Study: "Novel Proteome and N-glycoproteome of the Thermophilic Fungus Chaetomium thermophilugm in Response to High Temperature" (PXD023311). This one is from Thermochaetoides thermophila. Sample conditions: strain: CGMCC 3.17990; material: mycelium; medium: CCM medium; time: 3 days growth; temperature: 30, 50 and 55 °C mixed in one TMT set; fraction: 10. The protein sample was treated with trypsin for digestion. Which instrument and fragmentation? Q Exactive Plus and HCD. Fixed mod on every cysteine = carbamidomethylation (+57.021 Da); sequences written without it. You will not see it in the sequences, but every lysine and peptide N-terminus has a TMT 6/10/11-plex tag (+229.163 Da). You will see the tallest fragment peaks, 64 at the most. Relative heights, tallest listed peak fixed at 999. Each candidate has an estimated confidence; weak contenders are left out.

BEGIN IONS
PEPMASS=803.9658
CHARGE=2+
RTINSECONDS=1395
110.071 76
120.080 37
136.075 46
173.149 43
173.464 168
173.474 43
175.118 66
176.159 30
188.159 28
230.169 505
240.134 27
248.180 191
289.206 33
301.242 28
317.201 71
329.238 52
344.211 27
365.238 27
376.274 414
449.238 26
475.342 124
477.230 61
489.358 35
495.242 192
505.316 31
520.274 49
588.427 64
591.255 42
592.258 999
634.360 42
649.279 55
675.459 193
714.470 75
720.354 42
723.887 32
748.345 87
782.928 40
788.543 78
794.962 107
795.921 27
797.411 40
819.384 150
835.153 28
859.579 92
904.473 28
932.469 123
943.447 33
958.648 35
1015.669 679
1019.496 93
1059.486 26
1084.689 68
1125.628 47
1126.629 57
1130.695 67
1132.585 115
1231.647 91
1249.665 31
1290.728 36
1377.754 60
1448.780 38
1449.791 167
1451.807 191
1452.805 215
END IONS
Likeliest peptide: SCN(deam)GVAISLVK 99%
Modifications: deamidation on N3 | Chemical formula: C64[13C]8H125N15[15N]2O21S | Theoretical neutral mass: 1605.9166 Da | Mass error: +0.3 ppm | Explained intensity: 64% | Bonds covered: 10 of 10 | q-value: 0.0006 | Protein: Nucleoporin NUP37 (NUP37, G0S2X1) | Protein's organism: Chaetomium thermophilum | Measured neutral mass: 1605.917 Da
Annotation:
whole tag	230.169
a1	289.206
b1	317.201
y1	376.274
a2	449.238
y2	475.342
b2	477.230
y3	588.427
b3	592.258
b4	649.279
y4	675.459
a5	720.354
b5	748.345
y5	788.543
precursor-H2O^2	794.962
b6	819.384
y6	859.579
a7	904.473
b7	932.469
y7	958.648
y8	1015.669
b8	1019.496
y9	1130.695
b9	1132.585
b10	1231.647
y10	1290.728